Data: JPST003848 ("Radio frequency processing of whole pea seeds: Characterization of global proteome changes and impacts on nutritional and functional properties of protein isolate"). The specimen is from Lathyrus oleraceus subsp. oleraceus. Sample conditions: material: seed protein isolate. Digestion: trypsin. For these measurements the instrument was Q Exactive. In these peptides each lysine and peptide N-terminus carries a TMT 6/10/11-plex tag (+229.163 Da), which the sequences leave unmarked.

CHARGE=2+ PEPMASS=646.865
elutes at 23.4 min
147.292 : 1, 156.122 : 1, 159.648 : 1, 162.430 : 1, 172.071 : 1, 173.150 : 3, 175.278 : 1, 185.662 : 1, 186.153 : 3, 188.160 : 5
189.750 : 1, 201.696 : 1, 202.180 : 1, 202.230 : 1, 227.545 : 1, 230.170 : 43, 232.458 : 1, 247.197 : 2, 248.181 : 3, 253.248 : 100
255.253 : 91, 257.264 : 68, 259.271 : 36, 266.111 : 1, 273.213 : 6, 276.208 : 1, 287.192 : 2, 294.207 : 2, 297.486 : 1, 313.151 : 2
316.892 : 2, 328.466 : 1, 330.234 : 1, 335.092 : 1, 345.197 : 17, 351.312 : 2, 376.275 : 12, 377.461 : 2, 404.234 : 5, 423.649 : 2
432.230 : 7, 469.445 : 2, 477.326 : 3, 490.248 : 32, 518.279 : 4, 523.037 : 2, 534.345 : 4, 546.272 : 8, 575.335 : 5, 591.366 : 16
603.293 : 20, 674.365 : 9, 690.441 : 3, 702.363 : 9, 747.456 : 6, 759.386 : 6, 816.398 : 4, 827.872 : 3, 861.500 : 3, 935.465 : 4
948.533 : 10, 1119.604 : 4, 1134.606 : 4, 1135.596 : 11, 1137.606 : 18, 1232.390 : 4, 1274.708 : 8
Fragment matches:
376.275: y1 +K
477.326: y2 +T
534.345: y3 +G
591.366: y4 +G
690.441: y5 +V
747.456: y6 +G
861.500: y7 +N
948.533: y8 +S
345.197: b1 +D
432.230: b2 +S
546.272: b3 +N
603.293: b4 +G
702.363: b5 +V
759.386: b6 +G
816.398: b7 +G
404.234: a2
518.279: a3
674.365: a5
230.170: whole tag
Candidates:
1. DSNGVGGTK: 99%
Elemental formula: C48[13C]8H95N13[15N]2O19